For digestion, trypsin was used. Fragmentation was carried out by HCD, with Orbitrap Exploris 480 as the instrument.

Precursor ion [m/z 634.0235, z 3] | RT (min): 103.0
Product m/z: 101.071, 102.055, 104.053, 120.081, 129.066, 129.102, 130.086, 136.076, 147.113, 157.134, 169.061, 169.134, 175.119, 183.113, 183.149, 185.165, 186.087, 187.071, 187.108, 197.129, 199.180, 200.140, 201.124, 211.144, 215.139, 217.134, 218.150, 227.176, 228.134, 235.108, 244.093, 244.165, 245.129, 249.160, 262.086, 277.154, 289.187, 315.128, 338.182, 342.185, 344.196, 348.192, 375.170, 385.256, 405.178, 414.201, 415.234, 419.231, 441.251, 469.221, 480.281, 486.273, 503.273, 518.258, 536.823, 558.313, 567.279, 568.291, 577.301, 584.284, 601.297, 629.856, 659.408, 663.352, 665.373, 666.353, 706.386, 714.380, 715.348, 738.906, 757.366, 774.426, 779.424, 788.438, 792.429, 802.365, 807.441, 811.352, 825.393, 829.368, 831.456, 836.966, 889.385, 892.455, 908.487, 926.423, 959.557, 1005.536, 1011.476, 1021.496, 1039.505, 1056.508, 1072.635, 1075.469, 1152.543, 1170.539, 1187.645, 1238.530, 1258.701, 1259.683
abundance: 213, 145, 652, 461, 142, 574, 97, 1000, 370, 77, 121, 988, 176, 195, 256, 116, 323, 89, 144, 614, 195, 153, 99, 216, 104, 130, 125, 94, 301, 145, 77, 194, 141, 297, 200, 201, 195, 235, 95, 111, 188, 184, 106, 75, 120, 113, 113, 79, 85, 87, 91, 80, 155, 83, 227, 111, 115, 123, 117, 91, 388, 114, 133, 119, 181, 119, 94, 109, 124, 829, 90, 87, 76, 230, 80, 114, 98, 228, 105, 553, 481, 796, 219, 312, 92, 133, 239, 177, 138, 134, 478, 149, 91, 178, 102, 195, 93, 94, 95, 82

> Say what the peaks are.
- y1, 147.113
- y2, 218.150
- y3, 289.187
- y7, 659.408
- y9, 831.456
- y10, 959.557
- y10^2+, 480.281
- y11, 1072.635
- y11^2+, 536.823
- y13, 1258.701
- y13^2+, 629.856
- y14^2+, 665.373
- y15^2+, 738.906
- y16^2+, 788.438
- y17^2+, 836.966
- y17^3+, 558.313
- b2, 129.066
- b3, 228.134
- y1-H2O, 129.102
- y1-NH3, 130.086
- y2-NH3, 201.124
- a2, 101.071
- a3, 200.140
- int. PVF, 344.196
- int. FAAD, 405.178
- int. PVFA, 415.234
- int. PVFAA, 486.273
- int. PVFAAD, 601.297
- immonium F, 120.081

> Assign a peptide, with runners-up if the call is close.
AGVPVFAADIKGDLSGIAAK (prob. 99%)
Probably co-isolated: LYAAPFYGESSM(+15.99)VMYR (3+, m/z 634.29): y1 175.119, b2 277.154, y2 338.182, b3 348.192, b4 419.231, y3 469.221, y4 568.291, b6 663.352, y7 889.385